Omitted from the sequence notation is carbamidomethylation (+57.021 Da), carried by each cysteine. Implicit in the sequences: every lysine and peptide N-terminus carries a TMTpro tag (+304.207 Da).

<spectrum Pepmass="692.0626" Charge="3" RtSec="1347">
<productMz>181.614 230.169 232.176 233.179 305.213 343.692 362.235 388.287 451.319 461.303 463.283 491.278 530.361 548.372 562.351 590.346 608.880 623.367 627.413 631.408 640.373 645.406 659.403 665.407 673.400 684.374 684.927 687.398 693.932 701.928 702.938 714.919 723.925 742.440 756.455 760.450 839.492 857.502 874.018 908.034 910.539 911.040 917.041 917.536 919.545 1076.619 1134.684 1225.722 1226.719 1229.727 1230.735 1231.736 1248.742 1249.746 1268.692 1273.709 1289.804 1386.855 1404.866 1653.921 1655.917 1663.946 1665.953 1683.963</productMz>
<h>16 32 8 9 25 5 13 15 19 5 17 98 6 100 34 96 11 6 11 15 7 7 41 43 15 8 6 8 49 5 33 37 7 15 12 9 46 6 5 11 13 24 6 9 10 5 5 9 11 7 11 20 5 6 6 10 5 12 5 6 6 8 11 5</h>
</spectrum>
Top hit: GEVPPKET(+79.97)PK
Assignment confidence: 99%
Could also be: none
Chemical formula: C72[13C]21H156N15[15N]6O28P
Monoisotopic mass: 2073.1693 Da
Mass error: -1.6 ppm
Bond coverage: 8 of 9
Protein match: MARCKS-related protein (MARCKSL1, P49006)
Observed mass: 2073.166 Da
Stretches of unproven order: P5-K6
Peak identities: 305.213 intact tag, 362.235 b1+, 451.319 y1+, 463.283 a2+, 491.278 b2+, 530.361 y2-H2O+, 548.372 y2+, 562.351 a3+, 590.346 b3+, 608.880 b6++, 627.413 PPK internal, 631.408 y3-H3PO4+, 645.406 y6-H3PO4++, 659.403 precursor-H3PO4+++, 673.400 b7++, 687.398 b4+, 693.932 y7-H3PO4++, 714.919 b8-H3PO4++, 756.455 PPKE internal, 760.450 y4-H3PO4+, 1273.709 y5-NH3+, 1289.804 y6-H3PO4+, 1386.855 y7-H3PO4+

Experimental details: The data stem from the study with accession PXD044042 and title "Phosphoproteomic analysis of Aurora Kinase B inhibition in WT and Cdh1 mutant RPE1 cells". The sample under study is from Homo sapiens. Conditions of this sample: strain: RPE1; material: cells; tmt mix: wild type and Cdh1 mutant, barasertib and untreated. Digest: trypsin. Instrument used: Orbitrap Eclipse. Fragmentation used: HCD.